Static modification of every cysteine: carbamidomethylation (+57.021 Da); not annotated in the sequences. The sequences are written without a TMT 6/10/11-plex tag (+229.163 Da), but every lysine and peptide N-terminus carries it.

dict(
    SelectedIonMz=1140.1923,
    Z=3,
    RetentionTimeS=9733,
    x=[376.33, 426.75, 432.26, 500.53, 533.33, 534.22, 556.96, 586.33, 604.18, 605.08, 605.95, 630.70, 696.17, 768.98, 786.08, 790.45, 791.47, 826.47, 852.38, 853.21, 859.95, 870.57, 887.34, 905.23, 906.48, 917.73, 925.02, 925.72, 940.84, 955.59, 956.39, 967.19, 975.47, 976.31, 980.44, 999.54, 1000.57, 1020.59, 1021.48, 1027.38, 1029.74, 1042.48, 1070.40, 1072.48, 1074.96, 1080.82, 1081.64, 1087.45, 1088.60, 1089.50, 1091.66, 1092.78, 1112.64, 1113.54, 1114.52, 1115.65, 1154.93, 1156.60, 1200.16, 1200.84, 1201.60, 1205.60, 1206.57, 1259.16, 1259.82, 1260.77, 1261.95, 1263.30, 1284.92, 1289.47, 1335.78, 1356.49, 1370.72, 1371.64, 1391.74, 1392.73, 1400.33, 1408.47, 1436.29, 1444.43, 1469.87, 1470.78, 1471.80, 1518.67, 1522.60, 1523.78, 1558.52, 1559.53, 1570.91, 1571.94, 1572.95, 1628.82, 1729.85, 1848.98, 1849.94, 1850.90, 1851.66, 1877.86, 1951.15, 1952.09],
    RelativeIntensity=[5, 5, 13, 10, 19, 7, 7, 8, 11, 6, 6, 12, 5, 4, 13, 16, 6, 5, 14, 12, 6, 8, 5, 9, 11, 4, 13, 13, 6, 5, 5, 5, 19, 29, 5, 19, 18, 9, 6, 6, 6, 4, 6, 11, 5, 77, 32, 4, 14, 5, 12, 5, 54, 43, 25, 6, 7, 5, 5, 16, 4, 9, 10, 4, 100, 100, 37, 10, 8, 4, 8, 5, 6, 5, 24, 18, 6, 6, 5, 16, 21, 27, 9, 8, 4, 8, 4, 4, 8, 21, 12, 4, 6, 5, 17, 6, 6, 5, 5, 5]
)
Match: AMSDM[Oxidation]AFIFPITPASAMGENADDWATEQR
Conf.: low
Close rivals: AM[Oxidation]SDMAFIFPITPASAMGENADDWATEQR (low)
Localization is not certain.
Protein match: Pyruvate:ferredoxin oxidoreductase (PAPYR_12211, A0ABQ8U3W5) | Precursor neutral mass: 3417.555 Da
Peaks accounted for (best match): 432.26 (y3 or b2); 500.53 (b7++); 533.33 (y4); 534.22 (y4 isotope); 586.33 (y5-H2O); 604.18 (y5); 605.08 (y5 isotope); 786.08 (b12++); 790.45 (y6); 791.47 (y6 isotope); 852.38 (b6); 925.02 (y17++); 975.47 (y18++); 999.54 (b7); 1020.59 (y8); 1021.48 (y8 isotope); 1080.82 (y20++); 1091.66 (y9); 1092.78 (y9 isotope); 1112.64 (b8); 1113.54 (b8 isotope); 1200.16 (b21++); 1205.60 (y10); 1259.82 (b9); 1260.77 (b9 isotope); 1391.74 (y12); 1392.73 (y12 isotope); 1408.47 (b24++); 1469.87 (b11); 1522.60 (y13); 1570.91 (b12); 1848.98 (y17)

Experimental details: This sample is of Paratrimastix pyriformis origin. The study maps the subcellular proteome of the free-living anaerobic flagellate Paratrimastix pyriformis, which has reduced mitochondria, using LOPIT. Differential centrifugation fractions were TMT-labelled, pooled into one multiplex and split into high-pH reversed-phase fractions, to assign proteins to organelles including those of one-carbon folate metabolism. Sample details: material: cells; tmt channels: differential centrifugation subcellular fractions (LOPIT). The protein sample was treated with trypsin for digestion. These are CID spectra acquired on Orbitrap Fusion. MS2 resolution: low (0.5 m/z tolerance).